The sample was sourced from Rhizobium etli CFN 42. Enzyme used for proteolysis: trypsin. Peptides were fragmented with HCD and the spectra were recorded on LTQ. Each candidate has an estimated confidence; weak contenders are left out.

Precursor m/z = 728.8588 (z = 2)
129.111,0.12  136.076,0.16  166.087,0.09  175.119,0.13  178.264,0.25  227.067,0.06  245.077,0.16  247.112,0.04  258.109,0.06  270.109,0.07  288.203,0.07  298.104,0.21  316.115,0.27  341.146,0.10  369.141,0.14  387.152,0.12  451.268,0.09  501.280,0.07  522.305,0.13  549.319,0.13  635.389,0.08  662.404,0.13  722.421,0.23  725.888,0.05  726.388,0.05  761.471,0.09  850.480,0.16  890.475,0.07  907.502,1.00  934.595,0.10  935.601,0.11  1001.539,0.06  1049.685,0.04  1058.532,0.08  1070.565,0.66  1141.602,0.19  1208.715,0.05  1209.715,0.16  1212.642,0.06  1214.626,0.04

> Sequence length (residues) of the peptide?
It contains 13 residues.

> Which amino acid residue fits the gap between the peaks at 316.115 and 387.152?
The gap is 71.037, which matches alanine (A), residue mass 71.037.

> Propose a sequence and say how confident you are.
EDAAYGQSLAYLR
Estimated probability: 99%
Not ruled out: -

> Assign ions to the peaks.
175.119 (y1 +R) | 288.203 (y2 +L) | 451.268 (y3 +Y) | 522.305 (y4 +A) | 635.389 (y5 +L) | 722.421 (y6 +S) | 850.480 (y7 +Q) | 907.502 (y8 +G) | 1070.565 (y9 +Y) | 1141.602 (y10 +A) | 1212.642 (y11 +A) | 245.077 (b2 +ED) | 316.115 (b3 +A) | 387.152 (b4 +A) | 890.475 (y8-NH3) | 227.067 (b2-H2O) | 298.104 (b3-H2O) | 369.141 (b4-H2O) | 258.109 (int DAA) | 136.076 (imm(Y))

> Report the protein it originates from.
Hypothetical conserved protein (RHE_CH01545, Q2K9Y8), residues 616 to 628.